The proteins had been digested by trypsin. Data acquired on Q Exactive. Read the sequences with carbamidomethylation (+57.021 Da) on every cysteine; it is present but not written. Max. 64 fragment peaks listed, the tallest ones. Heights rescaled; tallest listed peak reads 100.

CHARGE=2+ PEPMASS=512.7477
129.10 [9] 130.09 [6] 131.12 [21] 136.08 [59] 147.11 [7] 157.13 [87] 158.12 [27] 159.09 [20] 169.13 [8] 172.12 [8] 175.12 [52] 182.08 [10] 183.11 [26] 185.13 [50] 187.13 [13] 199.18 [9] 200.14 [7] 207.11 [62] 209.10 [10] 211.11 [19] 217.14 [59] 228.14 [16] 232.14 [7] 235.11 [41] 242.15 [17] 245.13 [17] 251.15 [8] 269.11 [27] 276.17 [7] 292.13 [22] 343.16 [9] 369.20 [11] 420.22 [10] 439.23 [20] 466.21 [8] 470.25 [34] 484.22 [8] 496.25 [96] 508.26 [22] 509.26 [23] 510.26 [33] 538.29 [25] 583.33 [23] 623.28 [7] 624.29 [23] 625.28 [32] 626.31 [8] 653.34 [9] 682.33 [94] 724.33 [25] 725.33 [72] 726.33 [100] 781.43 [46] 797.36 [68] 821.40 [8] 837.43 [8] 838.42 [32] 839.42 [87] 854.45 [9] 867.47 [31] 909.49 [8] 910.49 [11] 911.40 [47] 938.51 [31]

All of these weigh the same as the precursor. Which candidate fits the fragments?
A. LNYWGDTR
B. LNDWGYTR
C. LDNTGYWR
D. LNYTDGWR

Result: B, LNDWGYTR. Ion types: b and y; matched: 5 for A, 9 for B, 4 for C and 4 for D.

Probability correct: 99%
Peaks accounted for: immonium Y (136.08); immonium W (159.09); y1+ (175.12); a2+ (200.14); b2-NH3+ (211.11); b2+ (228.14); y2+ (276.17); b3+ (343.16); y3+ (439.23); y4+ (496.25); y5+ (682.33); y6+ (797.36); y7+ (911.40)